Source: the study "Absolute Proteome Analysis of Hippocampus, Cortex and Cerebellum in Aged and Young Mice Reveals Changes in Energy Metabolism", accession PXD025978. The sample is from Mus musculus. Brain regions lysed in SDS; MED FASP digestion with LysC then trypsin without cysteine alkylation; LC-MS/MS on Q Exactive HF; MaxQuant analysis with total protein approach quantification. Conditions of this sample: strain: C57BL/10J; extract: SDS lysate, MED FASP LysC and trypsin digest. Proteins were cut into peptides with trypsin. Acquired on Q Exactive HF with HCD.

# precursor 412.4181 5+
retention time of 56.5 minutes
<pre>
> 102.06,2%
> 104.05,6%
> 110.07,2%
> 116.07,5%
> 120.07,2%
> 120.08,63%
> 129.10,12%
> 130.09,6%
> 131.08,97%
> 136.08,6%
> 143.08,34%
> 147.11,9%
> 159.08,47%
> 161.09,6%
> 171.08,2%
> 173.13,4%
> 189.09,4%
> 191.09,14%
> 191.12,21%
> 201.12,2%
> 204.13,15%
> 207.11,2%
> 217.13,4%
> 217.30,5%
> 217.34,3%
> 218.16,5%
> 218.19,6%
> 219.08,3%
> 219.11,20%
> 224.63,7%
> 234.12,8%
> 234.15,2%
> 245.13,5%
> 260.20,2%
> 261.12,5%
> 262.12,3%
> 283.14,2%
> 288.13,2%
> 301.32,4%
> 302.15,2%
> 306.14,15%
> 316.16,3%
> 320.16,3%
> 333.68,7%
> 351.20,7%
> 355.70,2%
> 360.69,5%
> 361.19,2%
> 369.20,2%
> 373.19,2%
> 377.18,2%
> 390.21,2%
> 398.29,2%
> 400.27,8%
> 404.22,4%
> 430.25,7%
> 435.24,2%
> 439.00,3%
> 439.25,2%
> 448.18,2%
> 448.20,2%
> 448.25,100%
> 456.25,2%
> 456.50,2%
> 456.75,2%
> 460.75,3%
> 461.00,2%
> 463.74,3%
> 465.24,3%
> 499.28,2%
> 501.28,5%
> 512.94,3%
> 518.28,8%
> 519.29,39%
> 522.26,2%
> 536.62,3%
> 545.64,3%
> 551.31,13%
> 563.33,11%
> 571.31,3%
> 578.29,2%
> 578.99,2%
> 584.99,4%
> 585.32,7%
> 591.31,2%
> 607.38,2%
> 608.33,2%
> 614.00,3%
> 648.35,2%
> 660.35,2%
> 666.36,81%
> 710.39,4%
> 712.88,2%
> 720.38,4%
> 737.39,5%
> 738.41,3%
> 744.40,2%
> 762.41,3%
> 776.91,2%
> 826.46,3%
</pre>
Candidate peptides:
* SMSTVIRKPEGGFRMFSK (prob. 99%)
Elemental formula: C90H148N26O25S2 | Monoisotopic mass: 2057.0550 Da | Precursor error: -0.4 ppm | Share of listed intensity explained: 19% | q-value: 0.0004 | Protein: Plasma membrane calcium-transporting ATPase 4 (Atp2b4, Q6Q477) | Residues: 575-592 | Organism: Mus musculus | Precursor neutral mass: 2057.054 Da | Residues the ladder does not order: S1-M2, R7-K8, P9-E10, G11-F16
Fragment assignments:
| m/z | ion |
|---|---|
| 102.06 | immonium E |
| 104.05 | immonium M |
| 120.08 | immonium F |
| 129.10 | y1-H2O |
| 130.09 | y1-NH3 |
| 147.11 | y1 |
| 191.09 | a2 |
| 219.08 | b2 |
| 234.15 | y2 |
| 465.24 | y8++ |
| 518.28 | y13+++ |
| 551.31 | y14+++ |
| 578.29 | y10++ |
| 584.99 | y15+++ |
| 585.32 | y15+++ iso1 |
| 614.00 | y16+++ |
| 720.38 | y12++ |
| 776.91 | y13++ |
| 826.46 | y14++ |
Likely co-fragmented peptide: SAFAPFGK, 2+, precursor 412.72. Ions: b2 159.08, y2 204.13, b3 306.14, y3 351.20, b4 377.18, y4 448.25, y5 519.29, y6 666.36